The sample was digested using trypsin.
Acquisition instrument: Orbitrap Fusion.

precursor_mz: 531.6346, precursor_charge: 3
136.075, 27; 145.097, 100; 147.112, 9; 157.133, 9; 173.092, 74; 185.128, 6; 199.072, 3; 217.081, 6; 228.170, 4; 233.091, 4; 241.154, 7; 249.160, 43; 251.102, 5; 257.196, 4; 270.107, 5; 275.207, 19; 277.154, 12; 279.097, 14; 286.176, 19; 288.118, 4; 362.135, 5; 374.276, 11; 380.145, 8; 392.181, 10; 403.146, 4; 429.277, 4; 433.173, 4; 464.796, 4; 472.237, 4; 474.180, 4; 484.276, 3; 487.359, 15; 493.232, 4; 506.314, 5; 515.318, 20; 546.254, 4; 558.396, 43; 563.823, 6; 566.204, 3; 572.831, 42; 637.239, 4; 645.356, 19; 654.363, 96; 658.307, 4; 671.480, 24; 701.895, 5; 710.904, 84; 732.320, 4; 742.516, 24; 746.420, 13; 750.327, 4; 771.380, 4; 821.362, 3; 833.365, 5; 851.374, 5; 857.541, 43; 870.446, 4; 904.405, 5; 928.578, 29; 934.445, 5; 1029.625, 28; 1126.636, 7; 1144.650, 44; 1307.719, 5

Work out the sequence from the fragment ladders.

From precursor m/z 531.6346 and charge 3+, the neutral mass comes to 1591.882 Da.

y ladder, read from the C-terminal end, beginning with water plus a proton (19.018):
y1 147.112: +128.094 = K
y2 275.207: +128.095 = K
y3 374.276: +99.069 = V
y4 487.359: +113.083 = L/I
y5 558.396: +71.037 = A
y6 671.480: +113.084 = L/I
y7 742.516: +71.036 = A
y8 857.541: +115.025 = D
y9 928.578: +71.037 = A
y10 1029.625: +101.047 = T
y11 1144.650: +115.025 = D
y12 1307.719: +163.069 = Y
From the last y ion up to MH+: 285.17 = unidentified residues

b series, N-terminal end first, starting from the mass of a proton (1.007):
b2 173.092: +172.085 = a gap, perhaps A + T
b3 286.176: +113.084 = L/I
b ion 851.374: +565.198 = unidentified residues

From these steps alone: [172.085]LYDTADALALVKK. Mass does not tell L from I, so L stands for either.

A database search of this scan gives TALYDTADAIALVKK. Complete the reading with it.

TA weighs 172.085, for the gap of 172.085.
Peptide mass: 1591.882 Da (calculated).

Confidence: 99%
Peak assignments:
m/z 136.075: Y immonium
m/z 145.097: a2
m/z 147.112: y1
m/z 157.133: int. AL-CO
m/z 173.092: b2
m/z 185.128: int. AL
m/z 199.072: int. DT-H2O
m/z 217.081: int. DT
m/z 228.170: int. VK
m/z 249.160: int. LY-CO
m/z 251.102: int. YD-CO
m/z 257.196: y2-H2O
m/z 270.107: int. DTA-H2O
m/z 275.207: y2
m/z 277.154: int. LY
m/z 279.097: int. YD
m/z 286.176: b3
m/z 288.118: int. DTA
m/z 362.135: int. YDT-H2O
m/z 374.276: y3
m/z 380.145: int. YDT
m/z 392.181: int. LYD
m/z 403.146: int. DTAD
m/z 429.277: y8(2+)
m/z 464.796: y9(2+)
m/z 487.359: y4
m/z 493.232: int. LYDT
m/z 506.314: y10-H2O(2+)
m/z 515.318: y10(2+)
m/z 546.254: b5-H2O
m/z 558.396: y5
m/z 563.823: y11-H2O(2+)
m/z 572.831: y11(2+)
m/z 645.356: y12-H2O(2+)
m/z 654.363: y12(2+)
m/z 671.480: y6
m/z 701.895: y13-H2O(2+)
m/z 710.904: y13(2+)
m/z 742.516: y7
m/z 746.420: y14(2+)
m/z 833.365: b8-H2O
m/z 851.374: b8
m/z 857.541: y8
m/z 904.405: b9-H2O
m/z 928.578: y9
m/z 1029.625: y10
m/z 1126.636: y11-H2O
m/z 1144.650: y11
m/z 1307.719: y12